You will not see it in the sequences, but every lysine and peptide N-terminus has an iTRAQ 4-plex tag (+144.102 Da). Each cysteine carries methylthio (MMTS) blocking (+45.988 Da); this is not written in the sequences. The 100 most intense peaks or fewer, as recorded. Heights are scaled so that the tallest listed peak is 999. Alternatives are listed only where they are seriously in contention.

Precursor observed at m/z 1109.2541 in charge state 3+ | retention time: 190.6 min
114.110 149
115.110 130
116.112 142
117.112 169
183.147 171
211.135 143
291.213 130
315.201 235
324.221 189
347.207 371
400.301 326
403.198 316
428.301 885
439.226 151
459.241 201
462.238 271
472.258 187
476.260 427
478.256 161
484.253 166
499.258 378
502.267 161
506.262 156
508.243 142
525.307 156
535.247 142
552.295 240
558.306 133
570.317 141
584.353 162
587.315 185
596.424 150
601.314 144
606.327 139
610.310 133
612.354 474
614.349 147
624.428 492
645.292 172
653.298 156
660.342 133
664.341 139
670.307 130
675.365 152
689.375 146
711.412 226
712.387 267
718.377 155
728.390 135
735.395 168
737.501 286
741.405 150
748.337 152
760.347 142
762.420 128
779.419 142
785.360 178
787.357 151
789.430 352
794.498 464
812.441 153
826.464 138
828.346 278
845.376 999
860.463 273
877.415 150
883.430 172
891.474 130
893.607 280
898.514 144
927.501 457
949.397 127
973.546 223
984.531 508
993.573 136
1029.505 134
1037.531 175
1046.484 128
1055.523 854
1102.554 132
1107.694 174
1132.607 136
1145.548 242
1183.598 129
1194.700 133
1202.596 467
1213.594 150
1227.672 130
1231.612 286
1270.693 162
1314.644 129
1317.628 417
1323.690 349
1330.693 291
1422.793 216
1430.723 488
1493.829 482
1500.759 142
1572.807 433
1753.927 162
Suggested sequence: LGIPVIGVVDSNCDPLLIDFPIPGNDDATR (90%)
PTMs: only the fixed ones; Calculated monoisotopic mass: 3324.6856 Da; Error: +16.5 ppm; Bonds covered: 14 of 29; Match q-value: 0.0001; Source protein: Small ribosomal subunit protein uS2 (rpsB, A0A2W1KH19); Location: 180-209; Species: Acidithiobacillus ferrooxidans; Precursor neutral mass: 3324.740 Da; Order not fixed by the main ion series: L1-I3, P4-V5, G7-V8, V9-S11, N12-D14, P15-L17, P21-I22, G24-D26, A28-R30
Ion assignments:
845.376	y8
428.301	b3
1055.523	y10
624.428	b5
1430.723	y13
1202.596	y11
1572.807	b14
1317.628	y12
347.207	y3
400.301	a3
737.501	b6
893.607	b8
828.346	y8-NH3
462.238	y4
1037.531	y10-H2O
117.112	reporter
1753.927	y16
748.337	y7
114.110	reporter
116.112	reporter
1194.700	b11
115.110	reporter

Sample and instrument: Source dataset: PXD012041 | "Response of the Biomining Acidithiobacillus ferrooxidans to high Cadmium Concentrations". The sample was obtained from Acidithiobacillus ferrooxidans ATCC 53993. Sample conditions: strain: ATCC 53993; material: cells; itraq mix: control (114), adapted to 100 mM CdSO4 (115), 60 min shock in 75 mM CdSO4 (116). Proteolysis: trypsin. Spectrometer: TripleTOF 5600.